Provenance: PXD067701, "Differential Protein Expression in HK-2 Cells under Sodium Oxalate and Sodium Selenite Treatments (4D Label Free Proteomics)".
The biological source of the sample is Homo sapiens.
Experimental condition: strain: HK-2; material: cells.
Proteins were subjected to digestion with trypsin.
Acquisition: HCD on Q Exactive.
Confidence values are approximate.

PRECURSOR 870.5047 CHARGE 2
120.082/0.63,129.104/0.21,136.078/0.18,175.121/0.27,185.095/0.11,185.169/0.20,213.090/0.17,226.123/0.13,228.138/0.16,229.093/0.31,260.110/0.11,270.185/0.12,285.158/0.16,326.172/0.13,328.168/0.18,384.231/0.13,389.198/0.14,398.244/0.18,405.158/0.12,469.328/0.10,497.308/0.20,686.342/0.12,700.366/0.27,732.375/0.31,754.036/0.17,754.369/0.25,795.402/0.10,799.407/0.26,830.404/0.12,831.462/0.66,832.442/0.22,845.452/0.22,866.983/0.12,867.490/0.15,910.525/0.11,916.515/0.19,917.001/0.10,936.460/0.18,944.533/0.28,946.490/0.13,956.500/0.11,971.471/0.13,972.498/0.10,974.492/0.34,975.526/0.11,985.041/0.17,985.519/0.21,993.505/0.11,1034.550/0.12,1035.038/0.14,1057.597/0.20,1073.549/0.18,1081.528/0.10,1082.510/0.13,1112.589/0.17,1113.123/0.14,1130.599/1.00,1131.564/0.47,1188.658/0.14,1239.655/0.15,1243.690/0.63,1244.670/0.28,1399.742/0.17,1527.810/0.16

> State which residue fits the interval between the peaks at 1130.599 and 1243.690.
That is a gap of 113.091, so it matches leucine or isoleucine (L/I) (residue mass 113.084).

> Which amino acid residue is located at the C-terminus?
It is arginine (R).

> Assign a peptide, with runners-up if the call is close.
VIGAGVIGVELGSVWQR 99%

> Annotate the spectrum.
| m/z | ion |
|---|---|
| 175.12 | y1 |
| 185.17 | a2 |
| 270.19 | b3 |
| 285.16 | int. GAGV |
| 398.24 | b5 |
| 497.31 | b6 |
| 732.38 | y6 |
| 845.45 | y7 |
| 956.50 | y8-H2O |
| 974.49 | y8 |
| 1112.59 | y10-H2O |
| 1130.60 | y10 |
| 1243.69 | y11 |
| 1399.74 | y13 |
| 1527.81 | y15 |

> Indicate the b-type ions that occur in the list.
b3, b5 and b6.

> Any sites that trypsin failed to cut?
No missed sites.

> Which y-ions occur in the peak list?
y1, y6, y7, y8, y10, y11, y13 and y15.

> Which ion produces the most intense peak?
m/z 1130.599, ion y10, the last 10 residues (GVELGSVWQR), charge 1+.